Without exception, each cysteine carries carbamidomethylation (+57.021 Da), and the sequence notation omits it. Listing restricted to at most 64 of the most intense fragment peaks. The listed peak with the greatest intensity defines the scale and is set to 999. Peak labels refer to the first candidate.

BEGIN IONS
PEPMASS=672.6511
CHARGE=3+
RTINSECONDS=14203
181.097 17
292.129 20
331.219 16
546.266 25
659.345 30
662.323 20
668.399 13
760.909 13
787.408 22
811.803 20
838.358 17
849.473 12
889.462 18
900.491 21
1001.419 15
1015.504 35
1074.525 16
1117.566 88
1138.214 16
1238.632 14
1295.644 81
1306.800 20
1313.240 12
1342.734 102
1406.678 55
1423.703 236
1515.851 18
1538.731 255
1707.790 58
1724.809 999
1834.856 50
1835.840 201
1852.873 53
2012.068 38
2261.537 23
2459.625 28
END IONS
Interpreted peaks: 331.219 is y2, 1238.632 is y9, 1295.644 is y10, 1423.703 is y11, 1538.731 is y12, 1724.809 is y13, 1852.873 is y14, 292.129 is b2, 1074.525 is y8-NH3, 1406.678 is y11-NH3, 1707.790 is y13-NH3, 1834.856 is y14-H2O, 1835.840 is y14-NH3
Call: YQWDQGFFQQEIDRR (confidence 99%)
Modified residues: none
Chemical formula: C91H126N26O27
Monoisotopic mass: 2014.9286 Da
Backbone bonds with an ion: 7 of 14
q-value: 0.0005

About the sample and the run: Sample: Physcomitrium patens. Digestion: trypsin. The instrument in this experiment was LTQ Orbitrap Velos.